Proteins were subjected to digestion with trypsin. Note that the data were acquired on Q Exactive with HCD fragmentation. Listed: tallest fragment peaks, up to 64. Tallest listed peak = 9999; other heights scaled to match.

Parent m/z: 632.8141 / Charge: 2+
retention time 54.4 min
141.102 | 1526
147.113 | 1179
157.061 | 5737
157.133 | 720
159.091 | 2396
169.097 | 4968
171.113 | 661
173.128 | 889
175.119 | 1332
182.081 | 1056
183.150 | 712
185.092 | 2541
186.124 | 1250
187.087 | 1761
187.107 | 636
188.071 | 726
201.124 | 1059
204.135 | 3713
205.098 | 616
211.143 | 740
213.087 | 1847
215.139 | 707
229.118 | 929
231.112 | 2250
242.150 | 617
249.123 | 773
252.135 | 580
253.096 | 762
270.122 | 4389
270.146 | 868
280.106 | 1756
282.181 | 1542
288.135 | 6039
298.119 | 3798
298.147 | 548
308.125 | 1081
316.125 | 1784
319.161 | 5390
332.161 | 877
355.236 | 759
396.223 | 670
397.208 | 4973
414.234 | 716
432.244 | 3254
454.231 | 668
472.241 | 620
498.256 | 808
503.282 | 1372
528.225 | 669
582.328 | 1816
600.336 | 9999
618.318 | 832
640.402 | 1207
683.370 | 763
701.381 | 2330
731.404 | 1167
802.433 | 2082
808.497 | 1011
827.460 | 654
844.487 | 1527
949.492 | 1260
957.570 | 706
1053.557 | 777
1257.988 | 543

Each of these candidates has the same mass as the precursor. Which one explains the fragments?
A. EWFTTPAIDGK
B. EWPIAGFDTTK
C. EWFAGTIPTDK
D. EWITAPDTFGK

Answer: A, EWFTTPAIDGK.

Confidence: confident
Matched peaks: 147.113 -> y1, 204.135 -> y2, 319.161 -> y3, 432.244 -> y4, 503.282 -> y5, 600.336 -> y6, 701.381 -> y7, 802.433 -> y8, 949.492 -> y9, 316.125 -> b2, 186.124 -> y2-H2O, 187.107 -> y2-NH3, 414.234 -> y4-H2O, 582.328 -> y6-H2O, 683.370 -> y7-H2O, 298.119 -> b2-H2O, 288.135 -> a2, 141.102 -> internal PA-CO, 169.097 -> internal PA, 201.124 -> internal ID-CO, 229.118 -> internal ID, 231.112 -> internal FT-H2O, 249.123 -> internal FT, 252.135 -> internal TPA-H2O, 270.146 -> internal TPA, 282.181 -> internal PAI, 397.208 -> internal PAID, 454.231 -> internal PAIDG, 159.091 -> imm W